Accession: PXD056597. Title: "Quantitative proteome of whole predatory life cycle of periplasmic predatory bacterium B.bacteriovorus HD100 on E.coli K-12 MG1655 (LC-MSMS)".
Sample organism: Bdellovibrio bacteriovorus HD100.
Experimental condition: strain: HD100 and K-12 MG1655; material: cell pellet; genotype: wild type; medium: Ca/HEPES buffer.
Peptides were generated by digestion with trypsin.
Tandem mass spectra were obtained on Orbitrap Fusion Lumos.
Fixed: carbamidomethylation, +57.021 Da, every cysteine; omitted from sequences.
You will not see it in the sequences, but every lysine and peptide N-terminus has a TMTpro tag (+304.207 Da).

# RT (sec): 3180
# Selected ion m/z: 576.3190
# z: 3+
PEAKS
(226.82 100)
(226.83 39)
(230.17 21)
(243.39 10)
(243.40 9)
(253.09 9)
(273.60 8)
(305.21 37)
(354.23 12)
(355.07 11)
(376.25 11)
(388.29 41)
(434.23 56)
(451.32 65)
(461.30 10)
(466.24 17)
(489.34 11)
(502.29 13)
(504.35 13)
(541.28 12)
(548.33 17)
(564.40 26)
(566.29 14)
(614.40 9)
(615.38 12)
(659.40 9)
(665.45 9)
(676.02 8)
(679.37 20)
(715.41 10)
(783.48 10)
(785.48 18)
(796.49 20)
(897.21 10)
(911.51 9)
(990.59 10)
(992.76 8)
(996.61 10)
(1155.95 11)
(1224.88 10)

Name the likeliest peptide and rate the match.
M(ox)NLHDMTIK (99%)

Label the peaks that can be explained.
451.32 = y1 +K; 564.40 = y2 +I; 665.45 = y3 +T; 796.49 = y4 +M; 911.51 = y5 +D; 566.29 = b2 +M(ox)N; 679.37 = b3 +L; 466.24 = b5^2 +HD; 502.29 = b2-CH4SO; 615.38 = b3-CH4SO; 305.21 = tag ion

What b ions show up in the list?
b2, b3 and b5.